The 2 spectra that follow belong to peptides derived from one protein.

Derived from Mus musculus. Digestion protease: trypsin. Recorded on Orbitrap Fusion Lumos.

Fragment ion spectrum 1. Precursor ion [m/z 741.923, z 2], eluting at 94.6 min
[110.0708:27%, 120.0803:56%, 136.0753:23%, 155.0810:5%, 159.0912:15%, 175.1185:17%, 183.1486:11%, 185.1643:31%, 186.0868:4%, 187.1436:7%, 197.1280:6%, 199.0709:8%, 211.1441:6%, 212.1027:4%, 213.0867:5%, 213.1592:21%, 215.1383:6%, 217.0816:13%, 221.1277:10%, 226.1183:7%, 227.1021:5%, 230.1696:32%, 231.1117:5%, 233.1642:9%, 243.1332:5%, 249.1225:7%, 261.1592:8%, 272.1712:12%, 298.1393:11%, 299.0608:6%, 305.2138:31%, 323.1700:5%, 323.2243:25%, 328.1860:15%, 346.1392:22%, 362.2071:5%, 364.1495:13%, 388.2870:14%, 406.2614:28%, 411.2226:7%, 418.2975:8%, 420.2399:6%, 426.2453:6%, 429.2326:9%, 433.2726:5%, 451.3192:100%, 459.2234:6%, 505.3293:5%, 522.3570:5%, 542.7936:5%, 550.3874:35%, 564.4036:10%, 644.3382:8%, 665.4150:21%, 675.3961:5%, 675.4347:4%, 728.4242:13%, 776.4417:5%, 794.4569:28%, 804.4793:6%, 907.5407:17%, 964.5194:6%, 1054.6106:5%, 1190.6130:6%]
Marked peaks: 451.3192 y1, 120.0803 immonium F, 550.3874 y2, 305.2138 cleaved tag, 185.1643 a2, 794.4569 y4, 346.1392 int. DTF-H2O, 213.1592 b2, 665.4150 y3, 907.5407 y5, 328.1860 b3, 364.1495 int. DTF, 217.0816 int. DT, 221.1277 int. TF-CO, 233.1642 int. FL-CO, 429.2326 b4, 261.1592 int. FL, 199.0709 int. DT-H2O, 249.1225 int. TF, 411.2226 b4-H2O, 215.1383 int. LE-CO, 243.1332 int. LE, 776.4417 y4-H2O, 1054.6106 y6, 231.1117 int. TF-H2O, 362.2071 int. TFL
Candidate sequences: {"LVDTFLEDVK(tmtpro)": "firm"}

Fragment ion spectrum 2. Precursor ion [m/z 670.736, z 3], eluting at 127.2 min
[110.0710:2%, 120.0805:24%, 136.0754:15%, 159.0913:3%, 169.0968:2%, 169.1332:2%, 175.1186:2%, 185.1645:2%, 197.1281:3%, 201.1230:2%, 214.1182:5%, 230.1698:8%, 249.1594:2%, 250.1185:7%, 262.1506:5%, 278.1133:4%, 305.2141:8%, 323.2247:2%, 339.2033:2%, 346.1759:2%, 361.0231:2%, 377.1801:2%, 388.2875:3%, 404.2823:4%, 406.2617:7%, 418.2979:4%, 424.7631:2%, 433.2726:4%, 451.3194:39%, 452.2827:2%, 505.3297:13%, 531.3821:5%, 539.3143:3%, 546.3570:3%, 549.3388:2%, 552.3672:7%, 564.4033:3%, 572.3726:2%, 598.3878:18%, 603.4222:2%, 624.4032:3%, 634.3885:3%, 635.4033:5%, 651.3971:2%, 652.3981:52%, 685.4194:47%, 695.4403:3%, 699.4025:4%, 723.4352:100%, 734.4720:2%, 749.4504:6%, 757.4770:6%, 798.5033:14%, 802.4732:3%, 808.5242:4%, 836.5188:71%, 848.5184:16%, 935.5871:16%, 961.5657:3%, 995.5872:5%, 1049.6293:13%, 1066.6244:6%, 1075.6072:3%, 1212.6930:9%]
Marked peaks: 723.4352 b4, 836.5188 b5, 652.3981 b3, 685.4194 y3, 451.3194 y1, 120.0805 immonium F, 598.3878 y2, 935.5871 b6, 136.0754 immonium Y, 798.5033 y4, 1049.6293 b7, 505.3297 b2, 1212.6930 b8, 305.2141 cleaved tag, 250.1185 int. NY-CO, 406.2617 b1, 214.1182 int. VN, 278.1133 int. NY, 808.5242 a5, 695.4403 a4, 624.4032 a3, 1075.6072 y6, 961.5657 y5, 634.3885 b3-H2O, 377.1801 int. VNY, 201.1230 int. IS
Candidate sequences: {"(tmtpro)-TVFALVNYISFK(tmtpro)": "firm"}

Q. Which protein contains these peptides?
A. Alpha-1-antiproteinase (SERPINA1, P34955, Bos taurus).

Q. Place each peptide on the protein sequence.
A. LVDTFLEDVK (148-157), TVFALVNYISFK (202-213).

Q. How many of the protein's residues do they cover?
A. 22 of the 416 residues, or 5%.